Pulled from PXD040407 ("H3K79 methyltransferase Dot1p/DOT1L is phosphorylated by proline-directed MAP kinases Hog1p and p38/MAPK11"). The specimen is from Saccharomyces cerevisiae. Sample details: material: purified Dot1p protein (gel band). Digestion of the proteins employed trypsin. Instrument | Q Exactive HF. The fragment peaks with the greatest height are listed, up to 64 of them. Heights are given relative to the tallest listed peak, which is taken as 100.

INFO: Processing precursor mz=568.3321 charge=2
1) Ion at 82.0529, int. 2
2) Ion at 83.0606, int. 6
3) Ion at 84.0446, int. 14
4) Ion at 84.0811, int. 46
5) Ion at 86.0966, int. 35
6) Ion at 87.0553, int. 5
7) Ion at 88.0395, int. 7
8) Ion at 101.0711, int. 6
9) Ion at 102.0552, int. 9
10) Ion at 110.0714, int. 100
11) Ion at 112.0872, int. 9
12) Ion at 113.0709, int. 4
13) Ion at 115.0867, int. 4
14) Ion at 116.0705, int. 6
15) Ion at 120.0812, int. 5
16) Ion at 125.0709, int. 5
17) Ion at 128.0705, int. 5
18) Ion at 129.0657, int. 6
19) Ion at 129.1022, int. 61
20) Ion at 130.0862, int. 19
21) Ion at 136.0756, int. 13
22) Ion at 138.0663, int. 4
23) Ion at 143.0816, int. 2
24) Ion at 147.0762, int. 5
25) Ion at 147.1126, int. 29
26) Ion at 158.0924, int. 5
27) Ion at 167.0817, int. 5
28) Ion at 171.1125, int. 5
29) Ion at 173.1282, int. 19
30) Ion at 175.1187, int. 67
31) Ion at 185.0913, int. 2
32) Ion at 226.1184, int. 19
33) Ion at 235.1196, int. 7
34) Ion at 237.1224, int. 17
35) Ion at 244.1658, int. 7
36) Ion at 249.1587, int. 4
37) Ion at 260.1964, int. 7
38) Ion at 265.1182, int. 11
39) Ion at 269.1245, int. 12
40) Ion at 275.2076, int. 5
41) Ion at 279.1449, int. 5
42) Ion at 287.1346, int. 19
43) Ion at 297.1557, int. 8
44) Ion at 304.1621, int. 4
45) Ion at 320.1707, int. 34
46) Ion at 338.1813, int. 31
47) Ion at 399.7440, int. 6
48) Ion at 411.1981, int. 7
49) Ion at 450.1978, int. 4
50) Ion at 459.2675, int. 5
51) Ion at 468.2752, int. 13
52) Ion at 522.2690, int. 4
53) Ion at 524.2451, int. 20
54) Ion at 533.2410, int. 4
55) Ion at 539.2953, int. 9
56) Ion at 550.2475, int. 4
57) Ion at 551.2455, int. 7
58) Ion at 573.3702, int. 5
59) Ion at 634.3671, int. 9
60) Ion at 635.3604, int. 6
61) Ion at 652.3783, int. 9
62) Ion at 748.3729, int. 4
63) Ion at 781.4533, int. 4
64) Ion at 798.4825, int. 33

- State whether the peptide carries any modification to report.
  Nope.

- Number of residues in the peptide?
  10 residues long.

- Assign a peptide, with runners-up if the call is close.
  SIHPQANKLK
How sure: confident

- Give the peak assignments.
  110.07 -> Imm-H, 129.10 -> y1-H2O, 84.08 -> Imm-K-NH3, 86.10 -> Imm-L/I, 320.17 -> b3-H2O, 798.48 -> y7, 338.18 -> b3, 147.11 -> y1, 130.09 -> y1-NH3, 173.13 -> a2, 84.04 -> Imm-Q-NH3, 468.28 -> y8(2+), 539.30 -> internal PQANK, 652.38 -> internal PQANKL, 297.16 -> internal PQA, 411.20 -> internal PQAN, 260.20 -> y2, 101.07 -> Imm-Q, 399.74 -> y7(2+), 87.06 -> Imm-N, 573.37 -> y5, 748.37 -> b7, 781.45 -> y7-NH3

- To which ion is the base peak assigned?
  The peak at m/z 110.0714 is assigned to Imm-H, which represents the immonium ion of histidine.

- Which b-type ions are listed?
  b3 and b7.